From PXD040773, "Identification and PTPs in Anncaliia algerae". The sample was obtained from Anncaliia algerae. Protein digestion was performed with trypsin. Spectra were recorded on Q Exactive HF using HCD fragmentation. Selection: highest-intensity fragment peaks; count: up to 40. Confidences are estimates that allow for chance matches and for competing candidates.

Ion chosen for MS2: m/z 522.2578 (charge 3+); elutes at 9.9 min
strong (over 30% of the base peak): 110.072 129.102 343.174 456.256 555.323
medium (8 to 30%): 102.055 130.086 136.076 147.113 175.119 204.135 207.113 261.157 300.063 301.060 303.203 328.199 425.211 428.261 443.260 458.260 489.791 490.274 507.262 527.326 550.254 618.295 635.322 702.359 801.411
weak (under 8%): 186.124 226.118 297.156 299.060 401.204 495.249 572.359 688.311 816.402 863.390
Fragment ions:
* 102.06 = imm E
* 129.10 = y1-H2O
* 130.09 = y1-NH3
* 147.11 = y1
* 186.12 = y2-H2O
* 204.14 = y2
* 303.20 = y3
* 343.17 = b3
* 428.26 = a4
* 443.26 = y5-CH4SO
* 456.26 = b4
* 507.26 = y5
* 527.33 = a5
* 555.32 = b5
* 618.30 = y6-NH3
* 635.32 = y6
* 702.36 = b6
* 816.40 = b7
* 863.39 = y8
Peptide call: RGEIVM(+15.99)NNQGM(+15.99)VGK [confident]
Molecular formula: C62H109N21O22S2; Theoretical neutral mass: 1563.7497 Da; Error: +1.2 ppm; Share of listed intensity explained: 67%; Protein's organism: Anncaliia algerae; Observed mass: 1563.752 Da; Residues the ladder does not order: R1-E3, G10-M11